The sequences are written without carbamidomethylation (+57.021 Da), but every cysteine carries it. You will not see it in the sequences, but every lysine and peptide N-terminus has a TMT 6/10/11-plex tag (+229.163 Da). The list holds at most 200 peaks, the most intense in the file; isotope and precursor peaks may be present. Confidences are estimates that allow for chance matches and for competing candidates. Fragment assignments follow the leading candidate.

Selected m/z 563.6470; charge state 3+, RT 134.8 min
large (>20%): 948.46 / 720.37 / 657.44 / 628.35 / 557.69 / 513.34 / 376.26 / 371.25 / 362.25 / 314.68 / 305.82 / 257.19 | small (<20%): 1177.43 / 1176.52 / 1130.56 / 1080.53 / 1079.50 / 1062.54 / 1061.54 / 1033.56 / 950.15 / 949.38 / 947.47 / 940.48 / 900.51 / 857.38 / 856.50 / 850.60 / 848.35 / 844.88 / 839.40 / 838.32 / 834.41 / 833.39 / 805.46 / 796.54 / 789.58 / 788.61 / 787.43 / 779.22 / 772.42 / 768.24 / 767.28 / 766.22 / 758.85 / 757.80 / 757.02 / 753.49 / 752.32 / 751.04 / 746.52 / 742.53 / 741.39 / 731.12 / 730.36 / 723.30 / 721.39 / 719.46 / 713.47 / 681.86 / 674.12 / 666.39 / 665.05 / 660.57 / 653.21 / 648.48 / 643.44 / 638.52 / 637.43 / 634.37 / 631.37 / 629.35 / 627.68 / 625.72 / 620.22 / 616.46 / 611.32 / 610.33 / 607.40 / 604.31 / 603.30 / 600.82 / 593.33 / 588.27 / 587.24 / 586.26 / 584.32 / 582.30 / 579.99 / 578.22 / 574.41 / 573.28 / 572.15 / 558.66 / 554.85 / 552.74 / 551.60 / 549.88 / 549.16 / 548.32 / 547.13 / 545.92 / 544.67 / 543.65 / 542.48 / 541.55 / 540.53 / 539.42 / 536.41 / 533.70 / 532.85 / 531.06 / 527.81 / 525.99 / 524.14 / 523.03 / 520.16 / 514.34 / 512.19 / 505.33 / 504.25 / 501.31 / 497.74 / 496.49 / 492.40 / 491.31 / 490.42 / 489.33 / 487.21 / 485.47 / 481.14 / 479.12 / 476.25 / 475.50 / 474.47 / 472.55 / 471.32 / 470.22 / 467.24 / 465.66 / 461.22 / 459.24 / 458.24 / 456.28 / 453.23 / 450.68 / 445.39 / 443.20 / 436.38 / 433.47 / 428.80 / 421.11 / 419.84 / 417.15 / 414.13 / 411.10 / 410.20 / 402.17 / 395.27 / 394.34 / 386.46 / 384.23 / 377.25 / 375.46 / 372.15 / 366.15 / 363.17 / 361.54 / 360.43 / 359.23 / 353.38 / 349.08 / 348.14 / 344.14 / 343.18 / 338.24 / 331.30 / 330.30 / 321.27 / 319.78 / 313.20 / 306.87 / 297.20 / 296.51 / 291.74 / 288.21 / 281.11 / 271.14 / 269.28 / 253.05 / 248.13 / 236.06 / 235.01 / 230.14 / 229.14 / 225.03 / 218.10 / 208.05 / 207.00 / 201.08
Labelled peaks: 376.26 is y1 +K, 513.34 is y2 +H, 257.19 is y2++, 628.35 is y3 +N(deam), 314.68 is y3++, 741.39 is y4 +L, 371.25 is y4++, 856.50 is y5 +D, 428.80 is y5++, 616.46 is y8++ +DFL, 458.24 is b2 +LD, 573.28 is b3 +D, 720.37 is b4 +F, 833.39 is b5 +L, 948.46 is b6 +D, 1061.54 is b7 +L, 1176.52 is b8 +N(deam), 657.44 is b9++ +H, 610.33 is y3-H2O, 549.88 is y7-H2O++, 557.69 is precursor-H2O+++, 377.25 is y1 M+1, 459.24 is b2 M+1, 514.34 is y2 M+1, 574.41 is b3 M+1, 611.32 is y3-H2O M+1, 629.35 is y3 M+1, 721.39 is b4 M+1, 742.53 is y4 M+1, 834.41 is b5 M+1, 857.38 is y5 M+1, 949.38 is b6 M+1, 1062.54 is b7 M+1, 1177.43 is b8 M+1
Likeliest peptide: LDDFLDLN(deam)HK - confident, 99%
Theoretical neutral mass: 1687.9187 Da | Precursor mass error: +0.3 ppm | Intensity explained: 68% | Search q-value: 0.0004 | From protein: Ubiquitin-like domain-containing CTD phosphatase 1 (UBLCP1, Q8WVY7) | Neutral mass: 1687.919 Da | Stretches of unproven order: L1-D2

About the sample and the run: This sample is of Homo sapiens origin. Recorded for this sample: run type: fraction series; strain: Jurkat; material: cells; health: T-cell acute lymphoblastic leukemia cell line; time: 4 hours; tmt channels: vehicle (DMSO) x3, ALV1 1 µM, ALV2 1 µM; fraction: 6. The digestion used trypsin. Setup: Orbitrap Fusion Lumos, CID. Fragment m/z values are accurate only to about 0.5.